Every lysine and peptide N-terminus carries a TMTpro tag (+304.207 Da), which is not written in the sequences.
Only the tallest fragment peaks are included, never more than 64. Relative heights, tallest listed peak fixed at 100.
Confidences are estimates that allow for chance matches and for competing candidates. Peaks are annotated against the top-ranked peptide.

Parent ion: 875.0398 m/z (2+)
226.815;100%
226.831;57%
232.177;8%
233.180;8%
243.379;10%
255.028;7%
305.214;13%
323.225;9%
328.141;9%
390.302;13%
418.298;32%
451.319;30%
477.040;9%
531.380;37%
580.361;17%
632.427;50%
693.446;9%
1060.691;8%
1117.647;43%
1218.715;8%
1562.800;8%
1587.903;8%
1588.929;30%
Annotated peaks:
y(1): 451.319
y(2): 580.361
y(3): 693.446
y(7): 1117.647
y(8): 1218.715
b(1): 418.298
b(2): 531.380
b(3): 632.427
a(1): 390.302
cleaved tag: 305.214
Best match: LLTPQQALEK
Confidence: 0.99
PTMs: only the fixed ones | Molecular formula: C67[13C]14H139N15[15N]4O22 | Stretches of unproven order: P4-A7

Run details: Proteins were digested with trypsin. Which instrument? Orbitrap Fusion Lumos.